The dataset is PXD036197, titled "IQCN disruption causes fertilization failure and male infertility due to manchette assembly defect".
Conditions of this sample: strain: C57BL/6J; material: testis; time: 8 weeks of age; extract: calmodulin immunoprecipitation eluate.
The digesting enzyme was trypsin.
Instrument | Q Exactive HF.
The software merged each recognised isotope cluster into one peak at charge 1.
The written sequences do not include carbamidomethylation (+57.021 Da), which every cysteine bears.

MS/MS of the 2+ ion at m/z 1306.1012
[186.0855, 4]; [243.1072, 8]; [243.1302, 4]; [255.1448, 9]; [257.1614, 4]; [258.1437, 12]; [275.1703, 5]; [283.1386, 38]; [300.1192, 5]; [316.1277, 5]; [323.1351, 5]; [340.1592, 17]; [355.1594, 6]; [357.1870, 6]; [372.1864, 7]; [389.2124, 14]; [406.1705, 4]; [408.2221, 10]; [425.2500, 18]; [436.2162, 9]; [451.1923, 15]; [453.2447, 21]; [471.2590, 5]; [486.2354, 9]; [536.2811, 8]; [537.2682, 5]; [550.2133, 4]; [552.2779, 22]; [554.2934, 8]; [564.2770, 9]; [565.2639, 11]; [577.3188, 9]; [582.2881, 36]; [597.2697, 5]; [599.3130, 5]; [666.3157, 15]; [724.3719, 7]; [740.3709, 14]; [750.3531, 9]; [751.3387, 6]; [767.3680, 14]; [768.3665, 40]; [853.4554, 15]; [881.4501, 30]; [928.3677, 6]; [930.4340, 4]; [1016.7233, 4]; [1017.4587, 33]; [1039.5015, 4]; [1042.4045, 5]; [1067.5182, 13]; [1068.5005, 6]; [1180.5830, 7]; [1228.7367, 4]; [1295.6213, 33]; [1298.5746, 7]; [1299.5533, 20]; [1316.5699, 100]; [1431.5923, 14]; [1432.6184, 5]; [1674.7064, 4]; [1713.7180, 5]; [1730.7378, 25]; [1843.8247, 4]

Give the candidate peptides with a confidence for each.
1. PGQGLEWIGEIDPSDSYTNYNQK	99%

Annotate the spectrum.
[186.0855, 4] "internal-GQ"; [243.1072, 8] "internal-NQ"; [243.1302, 4] "?"; [255.1448, 9] "a3"; [257.1614, 4] "y2-H2O"; [258.1437, 12] "y2-NH3"; [275.1703, 5] "y2"; [283.1386, 38] "b3"; [300.1192, 5] "internal-DPS"; [316.1277, 5] "internal-EW"; [323.1351, 5] "b4-NH3"; [340.1592, 17] "b4"; [355.1594, 6] "?"; [357.1870, 6] "?"; [372.1864, 7] "y3-NH3"; [389.2124, 14] "y3"; [406.1705, 4] "internal-YNQ"; [408.2221, 10] "?"; [425.2500, 18] "a5"; [436.2162, 9] "b5-NH3"; [451.1923, 15] "?"; [453.2447, 21] "b5"; [471.2590, 5] "?"; [486.2354, 9] "internal-GLEW"; [536.2811, 8] "?"; [537.2682, 5] "?"; [550.2133, 4] "internal-PSDSY"; [552.2779, 22] "y4"; [554.2934, 8] "a6"; [564.2770, 9] "b6-H2O"; [565.2639, 11] "b6-NH3"; [577.3188, 9] "?"; [582.2881, 36] "b6"; [597.2697, 5] "?"; [599.3130, 5] "?"; [666.3157, 15] "y5"; [724.3719, 7] "?"; [740.3709, 14] "a7"; [750.3531, 9] "b7-H2O"; [751.3387, 6] "b7-NH3"; [767.3680, 14] "y6"; [768.3665, 40] "b7"; [853.4554, 15] "a8"; [881.4501, 30] "b8"; [928.3677, 6] "?"; [930.4340, 4] "y7"; [1016.7233, 4] "?"; [1017.4587, 33] "y8"; [1039.5015, 4] "?"; [1042.4045, 5] "?"; [1067.5182, 13] "b10"; [1068.5005, 6] "?"; [1180.5830, 7] "b11"; [1228.7367, 4] "?"; [1295.6213, 33] "b12"; [1298.5746, 7] "y11-H2O"; [1299.5533, 20] "y11-NH3"; [1316.5699, 100] "y11"; [1431.5923, 14] "y12"; [1432.6184, 5] "?"; [1674.7064, 4] "?"; [1713.7180, 5] "y15-NH3"; [1730.7378, 25] "y15"; [1843.8247, 4] "y16"

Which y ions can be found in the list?
y2, y3, y4, y5, y6, y7, y8, y11, y12, y15 and y16.